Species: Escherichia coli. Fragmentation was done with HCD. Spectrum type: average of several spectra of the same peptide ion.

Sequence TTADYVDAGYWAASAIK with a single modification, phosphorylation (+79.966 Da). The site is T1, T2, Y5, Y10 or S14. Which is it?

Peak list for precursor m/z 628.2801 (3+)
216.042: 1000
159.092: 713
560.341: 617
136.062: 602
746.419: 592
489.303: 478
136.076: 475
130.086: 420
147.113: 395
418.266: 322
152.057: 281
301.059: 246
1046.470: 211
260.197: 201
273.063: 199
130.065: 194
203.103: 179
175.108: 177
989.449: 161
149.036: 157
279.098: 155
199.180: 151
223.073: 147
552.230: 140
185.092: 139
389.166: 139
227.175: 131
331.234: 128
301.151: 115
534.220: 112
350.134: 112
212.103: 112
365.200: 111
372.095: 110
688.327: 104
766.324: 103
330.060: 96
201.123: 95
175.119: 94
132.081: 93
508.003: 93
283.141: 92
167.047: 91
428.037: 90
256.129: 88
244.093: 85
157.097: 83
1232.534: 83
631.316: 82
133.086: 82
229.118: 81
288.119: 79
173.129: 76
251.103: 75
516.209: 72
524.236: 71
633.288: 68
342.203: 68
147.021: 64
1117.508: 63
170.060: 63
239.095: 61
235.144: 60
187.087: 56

Y10, not S14, is consistent with y5 at 489.303, y6 at 560.341 and y7 at 746.419. The site that agrees with b5 at 552.230, y8 at 989.449 and y9 at 1046.470 is Y10 and not Y5. Y10, not T2, is consistent with b2 at 203.103, y8 at 989.449 and y9 at 1046.470. So it is Y10: TTADYVDAGY[+79.9663]WAASAIK.

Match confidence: firm
Assigned peaks:
147.113	y1
260.197	y2
331.234	y3
418.266	y4
489.303	y5
560.341	y6
746.419	y7
989.449	y8
1046.470	y9
1117.508	y10
1232.534	y11
203.103	b2
389.166	b4
552.230	b5
766.324	b7
130.086	y1-NH3
201.123	y4-NH3++
365.200	y7-NH3++
185.092	b2-H2O
256.129	b3-H2O
534.220	b5-H2O
633.288	b6-H2O
175.108	a2
524.236	a5
244.093	int DAG
251.103	int DY-CO
273.063	int GY[+79.9663]-CO
279.098	int DY
288.119	int TAD
301.059	int GY[+79.9663]
301.151	int AASA
350.134	int ADY
372.095	int AGY[+79.9663]
136.076	imm. Y
159.092	imm. W
216.042	imm. Y(ph)